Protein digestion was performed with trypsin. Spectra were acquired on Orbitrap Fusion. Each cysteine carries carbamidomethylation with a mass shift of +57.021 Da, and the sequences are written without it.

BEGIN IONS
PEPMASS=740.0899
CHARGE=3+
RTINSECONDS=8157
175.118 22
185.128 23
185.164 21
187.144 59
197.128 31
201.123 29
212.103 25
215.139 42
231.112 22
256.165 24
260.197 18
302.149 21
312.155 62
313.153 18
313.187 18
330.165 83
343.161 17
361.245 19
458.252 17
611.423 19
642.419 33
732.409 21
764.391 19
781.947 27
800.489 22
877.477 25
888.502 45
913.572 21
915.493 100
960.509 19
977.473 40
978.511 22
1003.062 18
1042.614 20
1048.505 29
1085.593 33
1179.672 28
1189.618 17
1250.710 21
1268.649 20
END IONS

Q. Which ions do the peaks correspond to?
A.
260.197	y_2 +IK
361.245	y_3 +T
642.419	y_6 +PLA
800.489	y_8 +GT
913.572	y_9 +L
1042.614	y_10 +E
1179.672	y_11 +H
1250.710	y_12 +A
732.409	y_15^2 +AAA
781.947	y_16^2 +V
888.502	y_19^2 +GGV
215.139	b_2 +LT
330.165	b_3 +D
197.128	b_2-18
312.155	b_3-18
187.144	a_2
185.128	int. LA
256.165	int. GVV
313.187	int. GGVV
343.161	int. DLGG

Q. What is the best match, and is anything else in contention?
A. LTDLGGVVAAAAHELGTPLATIK (confidence 90%)

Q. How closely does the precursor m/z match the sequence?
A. That is an error of +4.9 ppm, since the calculated m/z is 740.0862.

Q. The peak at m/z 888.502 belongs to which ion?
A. m/z 888.502 is labelled y_19^2, which refers to the last 19 residues (GGVVAAAAHELGTPLATIK), charge 2+.

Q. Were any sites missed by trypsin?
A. Zero missed sites.